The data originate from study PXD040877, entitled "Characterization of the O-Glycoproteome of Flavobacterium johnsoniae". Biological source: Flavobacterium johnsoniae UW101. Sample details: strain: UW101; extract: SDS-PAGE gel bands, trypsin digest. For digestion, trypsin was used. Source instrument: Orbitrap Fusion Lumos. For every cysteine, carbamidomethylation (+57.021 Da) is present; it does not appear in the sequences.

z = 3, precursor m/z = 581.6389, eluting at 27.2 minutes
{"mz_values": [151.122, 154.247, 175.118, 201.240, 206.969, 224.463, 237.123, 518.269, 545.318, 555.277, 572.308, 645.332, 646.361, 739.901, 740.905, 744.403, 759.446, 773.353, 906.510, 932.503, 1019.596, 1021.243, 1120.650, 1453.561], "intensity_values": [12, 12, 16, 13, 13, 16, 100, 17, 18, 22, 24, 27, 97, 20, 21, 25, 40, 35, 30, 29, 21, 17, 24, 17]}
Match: TYDDKTIFITQNRK
Conf.: secure
Mods: none | Explained intensity: 53% | Bonds covered: 7 of 13 | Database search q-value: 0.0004 | Source protein: Phosphatidylglycerol lysyltransferase (Fjoh_3190, A5FF17) | Location: 578-591 | Observed mass: 1741.895 Da
What each peak is:
545.32  y4
646.36  y5
759.45  y6
906.51  y7
1019.60  y8
1120.65  y9
739.90  y12^2
237.12  a2